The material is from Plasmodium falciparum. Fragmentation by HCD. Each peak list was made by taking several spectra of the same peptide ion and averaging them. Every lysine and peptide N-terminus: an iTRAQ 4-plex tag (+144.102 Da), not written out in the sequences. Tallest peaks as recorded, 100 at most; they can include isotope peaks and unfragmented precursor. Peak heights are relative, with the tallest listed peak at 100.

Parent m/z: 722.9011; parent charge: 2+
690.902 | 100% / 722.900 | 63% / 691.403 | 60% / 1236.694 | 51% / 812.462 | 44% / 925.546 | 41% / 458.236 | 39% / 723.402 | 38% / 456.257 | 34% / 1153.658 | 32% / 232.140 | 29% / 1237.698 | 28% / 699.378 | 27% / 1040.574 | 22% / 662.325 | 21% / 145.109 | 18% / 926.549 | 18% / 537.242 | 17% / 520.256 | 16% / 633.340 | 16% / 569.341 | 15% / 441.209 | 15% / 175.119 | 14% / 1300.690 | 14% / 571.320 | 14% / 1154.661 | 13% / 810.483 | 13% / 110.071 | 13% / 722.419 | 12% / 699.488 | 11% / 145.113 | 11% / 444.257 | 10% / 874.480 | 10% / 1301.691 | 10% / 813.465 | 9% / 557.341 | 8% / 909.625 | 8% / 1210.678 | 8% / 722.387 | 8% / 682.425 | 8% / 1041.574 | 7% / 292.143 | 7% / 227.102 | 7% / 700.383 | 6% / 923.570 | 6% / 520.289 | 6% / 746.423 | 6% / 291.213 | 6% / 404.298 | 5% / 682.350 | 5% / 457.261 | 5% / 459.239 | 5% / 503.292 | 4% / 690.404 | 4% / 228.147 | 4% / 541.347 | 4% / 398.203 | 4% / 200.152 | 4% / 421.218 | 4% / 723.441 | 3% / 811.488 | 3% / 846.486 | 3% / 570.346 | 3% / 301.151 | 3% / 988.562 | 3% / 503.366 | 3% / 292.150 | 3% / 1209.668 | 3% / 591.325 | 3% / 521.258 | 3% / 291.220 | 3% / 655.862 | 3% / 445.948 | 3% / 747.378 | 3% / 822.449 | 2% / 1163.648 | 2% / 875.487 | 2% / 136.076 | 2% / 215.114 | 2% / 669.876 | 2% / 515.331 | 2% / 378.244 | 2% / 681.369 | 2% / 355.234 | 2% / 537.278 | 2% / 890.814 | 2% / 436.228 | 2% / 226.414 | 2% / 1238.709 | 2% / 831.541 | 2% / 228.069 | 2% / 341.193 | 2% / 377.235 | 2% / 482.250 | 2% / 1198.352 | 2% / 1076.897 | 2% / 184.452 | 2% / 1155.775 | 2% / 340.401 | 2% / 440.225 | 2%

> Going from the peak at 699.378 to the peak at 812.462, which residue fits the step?
The gap is 113.084, which matches leucine or isoleucine (L/I), residue mass 113.084.

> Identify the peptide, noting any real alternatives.
M(ox)LDIIQIPEGR
Conf.: 99%

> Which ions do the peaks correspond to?
145.109 → whole tag
175.119 → y1
215.114 → y2-NH3
232.140 → y2
292.143 → b1
355.234 → internal-IIQ
377.235 → a2
440.225 → y4-H2O
441.209 → y4-NH3
456.257 → b3-CH4SO
457.261 → b3-CH4SO iso1
458.236 → y4
459.239 → y4 iso1
520.256 → b3
521.258 → b3 iso1
569.341 → b4-CH4SO
570.346 → b4-CH4SO iso1
571.320 → y5
633.340 → b4
681.369 → y6-H2O
682.350 → y6-NH3
682.425 → b5-CH4SO
690.902 → parent-CH4SO++
691.403 → parent-CH4SO++ iso1
699.378 → y6
700.383 → y6 iso1
722.900 → parent++
723.402 → parent++ iso1
746.423 → b5
810.483 → b6-CH4SO
811.488 → b6-CH4SO iso1
812.462 → y7
813.465 → y7 iso1
846.486 → a6
874.480 → b6
875.487 → b6 iso1
923.570 → b7-CH4SO
925.546 → y8
926.549 → y8 iso1
1040.574 → y9
1041.574 → y9 iso1
1153.658 → y10
1154.661 → y10 iso1

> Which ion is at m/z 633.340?
The peak at m/z 633.340 belongs to b4, i.e. the first 4 residues (MLDI), charge 1+.

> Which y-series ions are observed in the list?
y1, y2, y4, y5, y6, y7, y8, y9 and y10.

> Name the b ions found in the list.
b1, b3, b4, b5 and b6.